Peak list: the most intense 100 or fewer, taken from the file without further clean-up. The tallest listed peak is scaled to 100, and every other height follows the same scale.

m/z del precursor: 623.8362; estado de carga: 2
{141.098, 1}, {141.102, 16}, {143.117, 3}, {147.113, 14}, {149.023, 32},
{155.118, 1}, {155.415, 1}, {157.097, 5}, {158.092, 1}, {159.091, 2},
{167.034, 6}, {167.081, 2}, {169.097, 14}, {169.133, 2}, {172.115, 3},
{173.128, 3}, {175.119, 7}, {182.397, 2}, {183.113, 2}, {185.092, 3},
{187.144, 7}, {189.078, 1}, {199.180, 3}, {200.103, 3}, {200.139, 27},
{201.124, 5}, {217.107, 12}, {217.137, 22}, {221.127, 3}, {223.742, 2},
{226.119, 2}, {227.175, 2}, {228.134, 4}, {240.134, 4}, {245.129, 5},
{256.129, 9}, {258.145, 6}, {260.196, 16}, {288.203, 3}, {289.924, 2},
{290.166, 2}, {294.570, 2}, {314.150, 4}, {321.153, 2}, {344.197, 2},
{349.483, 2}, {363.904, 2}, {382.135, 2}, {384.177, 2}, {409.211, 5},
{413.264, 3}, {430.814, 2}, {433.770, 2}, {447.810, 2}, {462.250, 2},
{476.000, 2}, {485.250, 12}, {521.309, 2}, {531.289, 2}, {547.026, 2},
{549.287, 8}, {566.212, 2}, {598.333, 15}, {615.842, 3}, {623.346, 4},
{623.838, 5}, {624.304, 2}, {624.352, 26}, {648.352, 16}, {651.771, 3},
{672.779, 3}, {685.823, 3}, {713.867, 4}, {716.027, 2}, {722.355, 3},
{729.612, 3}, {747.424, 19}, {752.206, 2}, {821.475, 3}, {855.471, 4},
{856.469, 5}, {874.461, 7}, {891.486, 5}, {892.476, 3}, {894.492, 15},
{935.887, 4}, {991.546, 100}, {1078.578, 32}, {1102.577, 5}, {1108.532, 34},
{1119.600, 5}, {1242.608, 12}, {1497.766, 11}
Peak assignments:
| m/z | ion |
|---|---|
| 147.113 | y1+ |
| 260.196 | y2+ |
| 462.250 | y4+ |
| 549.287 | y5+ |
| 648.352 | y6+ |
| 747.424 | y7+ |
| 894.492 | y8+ |
| 991.546 | y9+ |
| 1078.578 | y10+ |
| 169.097 | b2+ |
| 256.129 | b3+ |
| 141.102 | a2+ |
| 228.134 | a3+ |
| 623.838 | p++ |
| 157.097 | PS-CO internal |
| 167.081 | PS-H2O internal |
| 185.092 | PS internal |
| 245.129 | PF internal |
| 344.197 | PFV internal |
Hits: {"APSPFVVSSDIK": "near certain, 99%"}
Molecular formula: C57H91N13O18
Calculated mass: 1245.6605 Da
Explained intensity: 42%
Cleavages seen: 9 of 11
Source protein: Twinkle mtDNA helicase (Twnk, Q8CIW5)
Observed mass: 1245.658 Da
Residues whose order the peaks leave open: A1-P2, S9-D10

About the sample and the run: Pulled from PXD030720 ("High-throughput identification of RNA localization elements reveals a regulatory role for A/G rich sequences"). Sampled organism(s): Mus musculus. Recorded for this sample: material: RNA pull-down eluate from differentiated neuronal cell lysate; extract: desthiobiotinylated RNA affinity purification. Proteins were proteolysed with trypsin. Instrument: Q Exactive HF. Processing: isotope clusters collapsed and converted to charge 1; other peaks left as measured.